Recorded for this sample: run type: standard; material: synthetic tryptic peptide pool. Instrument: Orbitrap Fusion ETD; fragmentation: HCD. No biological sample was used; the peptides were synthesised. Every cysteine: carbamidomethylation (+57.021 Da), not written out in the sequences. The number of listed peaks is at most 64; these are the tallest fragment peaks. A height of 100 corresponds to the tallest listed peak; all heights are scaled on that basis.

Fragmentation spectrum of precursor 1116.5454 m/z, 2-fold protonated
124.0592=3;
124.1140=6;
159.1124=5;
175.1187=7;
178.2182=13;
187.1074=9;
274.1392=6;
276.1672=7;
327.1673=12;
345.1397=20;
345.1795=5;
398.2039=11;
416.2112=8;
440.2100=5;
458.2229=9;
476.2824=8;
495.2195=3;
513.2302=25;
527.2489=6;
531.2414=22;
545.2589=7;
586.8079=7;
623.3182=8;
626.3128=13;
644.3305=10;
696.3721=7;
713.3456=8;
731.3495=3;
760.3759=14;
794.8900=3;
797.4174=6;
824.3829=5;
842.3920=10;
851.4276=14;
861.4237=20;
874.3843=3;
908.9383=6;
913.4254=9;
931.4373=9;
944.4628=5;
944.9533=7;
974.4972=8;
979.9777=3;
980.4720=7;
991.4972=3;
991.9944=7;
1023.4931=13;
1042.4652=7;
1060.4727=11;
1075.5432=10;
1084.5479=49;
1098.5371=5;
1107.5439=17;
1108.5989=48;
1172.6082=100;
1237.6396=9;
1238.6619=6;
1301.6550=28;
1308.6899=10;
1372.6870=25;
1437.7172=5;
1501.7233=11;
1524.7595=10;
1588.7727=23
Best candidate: SVSAADLSEAEPTLTHM[+15.9949]SITR
Chance of being right: 0.99
PTMs: oxidation on M17
Theoretical neutral mass: 2231.0740 Da
Explained intensity: 91%
Backbone bonds with an ion: 18 of 20
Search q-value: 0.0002
Peak assignments: 175.1187 y(1); 276.1672 y(2); 476.2824 y(4); 623.3182 y(5); 760.3759 y(6); 861.4237 y(7); 974.4972 y(8); 1075.5432 y(9); 1172.6082 y(10); 586.8079 y(10)++; 1301.6550 y(11); 1372.6870 y(12); 1501.7233 y(13); 1588.7727 y(14); 794.8900 y(14)++; 851.4276 y(15)++; 908.9383 y(16)++; 944.4628 y(17)++; 979.9777 y(18)++; 1023.4931 y(19)++; 187.1074 b(2); 274.1392 b(3); 345.1795 b(4); 416.2112 b(5); 531.2414 b(6); 644.3305 b(7); 731.3495 b(8); 931.4373 b(10); 1060.4727 b(11); 696.3721 y(6)-CH4SO; 797.4174 y(7)-CH4SO; 1108.5989 y(10)-CH4SO; 1237.6396 y(11)-CH4SO; 1308.6899 y(12)-CH4SO; 1437.7172 y(13)-CH4SO; 1524.7595 y(14)-CH4SO; 991.4972 y(19)-CH4SO++; 327.1673 b(4)-H2O; 398.2039 b(5)-H2O; 513.2302 b(6)-H2O; 626.3128 b(7)-H2O; 713.3456 b(8)-H2O; 842.3920 b(9)-H2O; 913.4254 b(10)-H2O; 1042.4652 b(11)-H2O; 159.1124 a(2); 1084.5479 precursor-CH4SO++; 1107.5439 precursor-H2O++; 345.1397 internal SAAD; 944.9533 y(17)++ isotope; 991.9944 y(19)-CH4SO++ isotope; 1238.6619 y(11)-CH4SO isotope